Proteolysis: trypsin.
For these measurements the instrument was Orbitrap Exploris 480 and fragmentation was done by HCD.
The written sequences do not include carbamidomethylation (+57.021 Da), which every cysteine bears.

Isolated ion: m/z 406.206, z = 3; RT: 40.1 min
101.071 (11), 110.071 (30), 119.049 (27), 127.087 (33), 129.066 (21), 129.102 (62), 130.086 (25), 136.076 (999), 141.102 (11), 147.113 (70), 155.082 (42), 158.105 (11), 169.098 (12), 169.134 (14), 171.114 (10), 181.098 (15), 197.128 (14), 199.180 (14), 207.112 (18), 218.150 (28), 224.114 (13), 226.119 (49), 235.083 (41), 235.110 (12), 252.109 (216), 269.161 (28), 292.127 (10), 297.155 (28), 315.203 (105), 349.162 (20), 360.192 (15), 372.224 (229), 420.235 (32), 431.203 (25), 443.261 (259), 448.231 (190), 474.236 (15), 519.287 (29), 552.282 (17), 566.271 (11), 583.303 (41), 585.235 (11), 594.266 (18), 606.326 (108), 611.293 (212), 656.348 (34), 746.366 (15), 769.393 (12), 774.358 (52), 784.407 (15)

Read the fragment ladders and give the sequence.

Converting the precursor at m/z 406.206 (3+) to neutral mass gives 1215.596 Da.

Reading the y ions from the C-terminus, with water plus a proton (19.018) as the start:
y1 147.113: +128.095 = K
y2 218.150: +71.037 = A
y3 315.203: +97.053 = P
y4 372.224: +57.021 = G
y5 443.261: +71.037 = A
y6 606.326: +163.065 = Y
y7 769.393: +163.067 = Y
Whole peptide (MH+) minus the last y ion: 447.21 = an unresolved gap

The b ladder begins at 1.007 (a proton) and is read from the N-terminus:
b2 252.109: +251.102 = a gap (could be H + N, in either order)
b3 349.162: +97.053 = P
b4 448.231: +99.069 = V
b5 611.293: +163.062 = Y
b6 774.358: +163.065 = Y

From these steps alone: [251.102]PVYYAGPAK.

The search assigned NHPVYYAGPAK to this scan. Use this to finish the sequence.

- NH: calculated 251.102, observed 251.102
Total: 1215.604 Da calculated, 1215.596 Da from the precursor.

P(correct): 99%
What each peak is: 136.076 is imm Y, 443.261 is y5, 372.224 is y4, 252.109 is b2, 611.293 is b5, 448.231 is b4, 606.326 is y6, 315.203 is y3, 147.113 is y1, 129.102 is y1-H2O, 774.358 is b6, 226.119 is AGP internal, 155.082 is GP internal, 235.083 is b2-NH3, 583.303 is a5, 127.087 is GP-CO internal, 420.235 is a4, 110.071 is imm H, 218.150 is y2, 297.155 is AGPA internal, 431.203 is b4-NH3, 130.086 is y1-NH3, 129.066 is AG internal, 349.162 is b3, 594.266 is b5-NH3, 207.112 is YA-CO internal, 746.366 is a6, 360.192 is PVY internal, 197.128 is PV internal, 169.134 is PV-CO internal, 224.114 is a2, 235.110 is YA internal, 769.393 is y7, 169.098 is PA internal, 141.102 is PA-CO internal, 158.105 is y3 2+, 101.071 is AG-CO internal, 292.127 is YAG internal